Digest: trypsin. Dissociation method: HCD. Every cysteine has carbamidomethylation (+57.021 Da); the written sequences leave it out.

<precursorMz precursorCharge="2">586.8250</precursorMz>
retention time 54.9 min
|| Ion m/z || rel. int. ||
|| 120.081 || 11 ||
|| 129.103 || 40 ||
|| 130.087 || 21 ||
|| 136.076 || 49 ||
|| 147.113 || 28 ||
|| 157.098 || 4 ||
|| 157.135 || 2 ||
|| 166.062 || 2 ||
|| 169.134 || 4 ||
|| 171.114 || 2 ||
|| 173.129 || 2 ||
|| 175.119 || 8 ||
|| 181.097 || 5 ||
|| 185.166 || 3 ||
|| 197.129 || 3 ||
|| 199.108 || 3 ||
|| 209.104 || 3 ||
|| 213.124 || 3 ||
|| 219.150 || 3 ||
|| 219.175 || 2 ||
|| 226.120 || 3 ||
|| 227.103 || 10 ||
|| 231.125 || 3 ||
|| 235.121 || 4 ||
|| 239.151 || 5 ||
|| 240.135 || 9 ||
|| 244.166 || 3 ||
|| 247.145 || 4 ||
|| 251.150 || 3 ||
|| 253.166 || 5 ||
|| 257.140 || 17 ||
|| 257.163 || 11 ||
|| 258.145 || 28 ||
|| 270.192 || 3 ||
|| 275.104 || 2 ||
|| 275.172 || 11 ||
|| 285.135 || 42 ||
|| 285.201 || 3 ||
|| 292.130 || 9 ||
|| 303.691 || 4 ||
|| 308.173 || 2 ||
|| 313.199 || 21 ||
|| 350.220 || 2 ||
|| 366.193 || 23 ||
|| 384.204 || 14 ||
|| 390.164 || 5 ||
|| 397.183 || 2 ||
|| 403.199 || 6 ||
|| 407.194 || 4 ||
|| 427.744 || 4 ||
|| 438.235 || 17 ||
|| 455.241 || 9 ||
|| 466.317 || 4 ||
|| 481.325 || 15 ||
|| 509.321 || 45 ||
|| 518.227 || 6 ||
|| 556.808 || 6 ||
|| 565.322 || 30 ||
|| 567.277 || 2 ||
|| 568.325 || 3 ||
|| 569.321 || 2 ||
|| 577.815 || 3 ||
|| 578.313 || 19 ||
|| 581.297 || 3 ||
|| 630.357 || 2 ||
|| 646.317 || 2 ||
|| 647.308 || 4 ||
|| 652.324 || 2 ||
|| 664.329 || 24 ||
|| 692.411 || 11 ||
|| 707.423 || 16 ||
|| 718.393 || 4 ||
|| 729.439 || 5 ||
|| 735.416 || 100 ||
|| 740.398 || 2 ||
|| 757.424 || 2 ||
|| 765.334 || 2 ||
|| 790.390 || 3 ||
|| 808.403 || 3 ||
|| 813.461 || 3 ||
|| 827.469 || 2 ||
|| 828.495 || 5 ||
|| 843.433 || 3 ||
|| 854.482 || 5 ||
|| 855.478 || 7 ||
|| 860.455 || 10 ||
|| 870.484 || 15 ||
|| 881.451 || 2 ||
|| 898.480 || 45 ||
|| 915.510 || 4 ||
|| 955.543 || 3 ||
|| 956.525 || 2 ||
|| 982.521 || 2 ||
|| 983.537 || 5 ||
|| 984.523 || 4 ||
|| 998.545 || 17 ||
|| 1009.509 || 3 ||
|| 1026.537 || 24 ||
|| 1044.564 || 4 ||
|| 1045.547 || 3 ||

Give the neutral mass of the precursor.
1171.635 Da [(m/z − 1.00728) × 2].

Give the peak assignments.
y1 = 147.11; y2 = 275.17; y3 = 438.24; y4 = 567.28; y5 = 664.33; y7 = 860.46; b1 = 157.10; b2 = 313.20; b4 = 509.32; b5²⁺ = 303.69; b6 = 735.42; b7 = 898.48; b8 = 1026.54; y1-NH3 = 130.09; y2-H2O = 257.16; y2-NH3 = 258.15; y5-H2O = 646.32; y5-NH3 = 647.31; y7-NH3 = 843.43; y8-H2O = 998.55; b6-NH3 = 718.39; b7-NH3 = 881.45; b8-NH3 = 1009.51; a1 = 129.10; a2 = 285.20; a4 = 481.33; a6 = 707.42; a7 = 870.48; prec-H2O²⁺ = 577.82; prec-NH3²⁺ = 578.31; internal PV-CO = 169.13; internal PV = 197.13; internal PE-CO = 199.11; internal PE = 227.10; internal YQ = 292.13; internal PEY = 390.16; internal PEYQ = 518.23; imm(Y) = 136.08

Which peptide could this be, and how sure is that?
(+43.01)-IRPVPEYQK
Match confidence: 99%

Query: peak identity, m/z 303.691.
m/z 303.691 is assigned as b5²⁺, that is, the first 5 residues (IRPVP), charge 2+.